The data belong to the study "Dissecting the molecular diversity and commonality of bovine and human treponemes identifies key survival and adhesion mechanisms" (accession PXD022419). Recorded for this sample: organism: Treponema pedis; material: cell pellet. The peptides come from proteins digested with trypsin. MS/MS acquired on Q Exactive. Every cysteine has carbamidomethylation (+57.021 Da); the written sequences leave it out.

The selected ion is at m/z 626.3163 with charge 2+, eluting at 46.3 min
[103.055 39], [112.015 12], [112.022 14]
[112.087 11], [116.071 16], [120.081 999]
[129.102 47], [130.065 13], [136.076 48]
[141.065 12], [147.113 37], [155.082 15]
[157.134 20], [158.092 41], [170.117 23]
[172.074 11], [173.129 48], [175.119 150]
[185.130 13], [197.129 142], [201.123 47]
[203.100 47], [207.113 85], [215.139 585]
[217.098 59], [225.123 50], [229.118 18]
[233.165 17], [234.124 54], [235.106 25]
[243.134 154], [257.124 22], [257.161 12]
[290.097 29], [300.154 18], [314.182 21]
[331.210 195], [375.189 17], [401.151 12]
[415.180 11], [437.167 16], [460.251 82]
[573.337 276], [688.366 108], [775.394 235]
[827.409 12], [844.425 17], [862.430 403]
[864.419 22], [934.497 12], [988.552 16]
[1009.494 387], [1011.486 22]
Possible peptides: {"ELFSSDIEGVR": "99%"}
Modifications: none
Calculated mass: 1250.6143 Da
Precursor mass error: +3.0 ppm
Bonds covered: 8 of 10
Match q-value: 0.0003
Protein match: phenylalanine--tRNA ligase (pheS, S5ZYM0)
Protein positions: 502-512
Fragment annotation:
175.119 y1 +R
331.210 y3 +GV
460.251 y4 +E
573.337 y5 +I
688.366 y6 +D
775.394 y7 +S
862.430 y8 +S
1009.494 y9 +F
243.134 b2 +EL
158.092 y1-NH3
257.161 y2-NH3
314.182 y3-NH3
844.425 y8-H2O
225.123 b2-H2O
215.139 a2
201.123 internal DI-CO
207.113 internal FS-CO
217.098 internal FS-H2O
229.118 internal DI
235.106 internal FS
290.097 internal SSD
300.154 internal IEG
415.180 internal DIEG
437.167 internal FSSD
112.087 Imm-R-NH3
120.081 Imm-F